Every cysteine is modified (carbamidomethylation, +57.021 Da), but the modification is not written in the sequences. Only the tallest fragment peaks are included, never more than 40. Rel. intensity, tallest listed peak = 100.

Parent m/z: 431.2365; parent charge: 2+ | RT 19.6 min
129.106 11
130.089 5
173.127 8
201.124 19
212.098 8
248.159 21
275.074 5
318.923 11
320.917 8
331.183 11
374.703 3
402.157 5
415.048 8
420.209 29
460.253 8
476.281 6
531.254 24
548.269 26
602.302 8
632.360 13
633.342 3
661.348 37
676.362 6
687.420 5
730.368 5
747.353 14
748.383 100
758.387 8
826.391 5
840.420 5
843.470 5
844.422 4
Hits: {"LSLQGDTK": "99%"}
Chemical formula: C36H64N10O14 | Share of listed intensity explained: 60% | Cleavages seen: 5 of 7 | Protein match: Carboxylesterase 1F (Ces1f, Q91WU0) | Precursor neutral mass: 860.458 Da | Stretches of unproven order: G5-D6, T7-K8
Identified fragments:
| m/z | ion |
|---|---|
| 130.089 | y1-NH3 |
| 173.127 | a2 |
| 201.124 | b2 |
| 248.159 | y2 |
| 331.183 | y6++ |
| 420.209 | y4 |
| 548.269 | y5 |
| 661.348 | y6 |
| 730.368 | y7-H2O |
| 748.383 | y7 |

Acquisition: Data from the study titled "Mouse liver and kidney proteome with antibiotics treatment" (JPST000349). Taxon: Mus musculus. Sample details: material: liver. Protease for the digest: trypsin. The mass spectrometer used for acquisition was TripleTOF 5600.